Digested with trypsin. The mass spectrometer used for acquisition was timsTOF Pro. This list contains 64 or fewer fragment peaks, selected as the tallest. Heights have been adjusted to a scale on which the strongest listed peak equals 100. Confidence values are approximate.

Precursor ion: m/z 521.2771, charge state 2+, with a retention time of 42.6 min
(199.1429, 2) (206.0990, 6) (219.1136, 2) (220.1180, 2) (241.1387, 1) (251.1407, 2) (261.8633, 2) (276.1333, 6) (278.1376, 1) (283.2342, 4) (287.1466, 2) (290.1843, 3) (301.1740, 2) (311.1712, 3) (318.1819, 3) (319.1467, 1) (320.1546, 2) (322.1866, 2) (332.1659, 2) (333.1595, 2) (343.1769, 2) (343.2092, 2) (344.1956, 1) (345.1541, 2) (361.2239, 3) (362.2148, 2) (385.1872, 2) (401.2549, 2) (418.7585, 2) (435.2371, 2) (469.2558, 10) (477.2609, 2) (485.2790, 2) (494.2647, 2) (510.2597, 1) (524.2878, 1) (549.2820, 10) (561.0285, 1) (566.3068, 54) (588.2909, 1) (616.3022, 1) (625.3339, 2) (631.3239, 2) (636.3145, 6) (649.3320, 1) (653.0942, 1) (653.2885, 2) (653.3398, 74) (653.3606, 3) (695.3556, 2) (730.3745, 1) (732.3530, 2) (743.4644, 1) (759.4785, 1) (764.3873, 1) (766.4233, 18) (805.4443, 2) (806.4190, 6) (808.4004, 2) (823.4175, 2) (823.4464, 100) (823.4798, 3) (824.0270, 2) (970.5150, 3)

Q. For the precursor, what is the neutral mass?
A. Computed: 1040.540 Da. Method: (m/z − 1.00728) × 2.

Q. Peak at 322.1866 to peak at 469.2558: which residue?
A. Delta = 147.0692; match: phenylalanine (F) (residue mass 147.0684).

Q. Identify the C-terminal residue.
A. Arginine, symbol R.

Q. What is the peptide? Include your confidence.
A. AFGLSPFFR (confident, 99%)

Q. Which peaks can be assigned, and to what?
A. y2 at 322.1866, y3 at 469.2558, y4 at 566.3068, y5 at 653.3398, y6 at 766.4233, y7 at 823.4464, y8 at 970.5150, b2 at 219.1136, b3 at 276.1333, y4-NH3 at 549.2820, y5-NH3 at 636.3145, y7-NH3 at 806.4190, int. FGL at 318.1819